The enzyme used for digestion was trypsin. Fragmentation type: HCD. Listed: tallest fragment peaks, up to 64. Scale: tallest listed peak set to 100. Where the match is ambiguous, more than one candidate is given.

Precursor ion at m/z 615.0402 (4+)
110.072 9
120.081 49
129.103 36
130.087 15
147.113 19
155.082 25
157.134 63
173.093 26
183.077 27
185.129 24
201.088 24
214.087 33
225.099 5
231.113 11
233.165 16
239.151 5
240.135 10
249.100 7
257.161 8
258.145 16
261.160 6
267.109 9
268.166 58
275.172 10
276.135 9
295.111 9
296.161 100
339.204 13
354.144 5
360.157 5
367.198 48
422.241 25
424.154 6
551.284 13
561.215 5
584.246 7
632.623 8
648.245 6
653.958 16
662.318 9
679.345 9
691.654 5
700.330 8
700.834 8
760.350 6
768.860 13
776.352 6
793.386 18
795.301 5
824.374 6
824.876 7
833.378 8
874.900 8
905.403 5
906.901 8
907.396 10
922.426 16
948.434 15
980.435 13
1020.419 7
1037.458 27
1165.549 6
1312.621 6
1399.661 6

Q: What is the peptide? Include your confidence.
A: EAIAIFM(ox)EHSFKDENQEFQK
Estimated confidence: very high, 99%

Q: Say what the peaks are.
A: 110.072 -> H immonium, 120.081 -> F immonium, 129.103 -> y1-H2O, 130.087 -> y1-NH3, 147.113 -> y1, 157.134 -> int. AI-CO, 173.093 -> a2, 183.077 -> b2-H2O, 185.129 -> int. AI, 201.088 -> b2, 225.099 -> int. HS, 233.165 -> int. IF-CO, 249.100 -> int. EH-H2O, 257.161 -> y2-H2O, 258.145 -> y2-NH3, 261.160 -> int. IF, 267.109 -> int. EH, 275.172 -> y2, 276.135 -> int. FQ, 295.111 -> int. FM(ox), 296.161 -> b3-H2O, 354.144 -> int. EHS, 367.198 -> b4-H2O, 422.241 -> y3, 424.154 -> int. FM(ox)E, 551.284 -> y4, 561.215 -> int. FM(ox)EH, 653.958 -> y15+++, 662.318 -> y5-NH3, 679.345 -> y5, 691.654 -> y16+++, 700.330 -> y11++, 700.834 -> y11++ M+1, 760.350 -> y12-NH3++, 768.860 -> y12++, 776.352 -> y6-NH3, 793.386 -> y6, 824.374 -> b14-NH3++, 824.876 -> b14-NH3++ M+1, 833.378 -> y13++, 874.900 -> y14-CH4SO++, 905.403 -> y7-NH3, 906.901 -> y14++, 907.396 -> y14++ M+1, 922.426 -> y7, 948.434 -> y15-CH4SO++, 980.435 -> y15++, 1037.458 -> y8, 1165.549 -> y9, 1312.621 -> y10, 1399.661 -> y11

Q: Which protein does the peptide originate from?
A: Guanylate-binding protein 6 (GBP6, Q6ZN66), residues 362 to 381.

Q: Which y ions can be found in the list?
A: y1, y2, y3, y4, y5, y6, y7, y8, y9, y10, y11, y12, y13, y14, y15 and y16.

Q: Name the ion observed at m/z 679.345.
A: Assignment for m/z 679.345: y5, i.e. the last 5 residues (QEFQK), charge 1+.